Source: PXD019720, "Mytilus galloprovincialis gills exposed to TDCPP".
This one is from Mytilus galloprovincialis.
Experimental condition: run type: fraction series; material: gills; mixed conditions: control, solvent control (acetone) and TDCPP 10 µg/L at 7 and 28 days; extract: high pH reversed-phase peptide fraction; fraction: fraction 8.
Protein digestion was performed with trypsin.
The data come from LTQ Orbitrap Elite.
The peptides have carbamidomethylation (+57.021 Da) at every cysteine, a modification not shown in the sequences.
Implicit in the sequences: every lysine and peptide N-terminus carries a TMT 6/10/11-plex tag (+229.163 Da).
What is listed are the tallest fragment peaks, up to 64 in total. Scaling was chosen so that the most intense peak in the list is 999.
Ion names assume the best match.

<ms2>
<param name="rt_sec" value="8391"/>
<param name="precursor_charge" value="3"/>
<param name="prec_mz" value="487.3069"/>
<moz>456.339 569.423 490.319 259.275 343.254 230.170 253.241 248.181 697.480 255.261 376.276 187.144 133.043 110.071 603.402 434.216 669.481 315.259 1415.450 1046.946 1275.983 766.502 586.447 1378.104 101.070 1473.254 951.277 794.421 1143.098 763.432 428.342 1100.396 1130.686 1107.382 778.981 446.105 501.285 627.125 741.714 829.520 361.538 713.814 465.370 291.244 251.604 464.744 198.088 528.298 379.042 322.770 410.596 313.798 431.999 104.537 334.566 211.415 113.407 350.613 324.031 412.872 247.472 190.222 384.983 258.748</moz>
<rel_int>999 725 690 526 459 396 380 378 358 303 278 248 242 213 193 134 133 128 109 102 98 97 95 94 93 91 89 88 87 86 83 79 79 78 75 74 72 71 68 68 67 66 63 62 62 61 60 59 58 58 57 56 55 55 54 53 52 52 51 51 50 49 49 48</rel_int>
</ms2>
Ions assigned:
101.070,immonium Q
133.043,immonium C(cam)
230.170,whole tag
315.259,a1
343.254,b1
376.276,y1
428.342,a2
456.339,b2
490.319,y2
569.423,b3
603.402,y3
669.481,a4
697.480,b4
763.432,y4
Top hit: IILQCLNK, near certain
Calculated mass: 1458.8998 Da; Backbone bonds with an ion: 7 of 7; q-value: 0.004; From protein: Complex I-49kD (MGAL_10B067506, A0A8B6F6I0); Taxon: Mytilus galloprovincialis; Precursor neutral mass: 1458.899 Da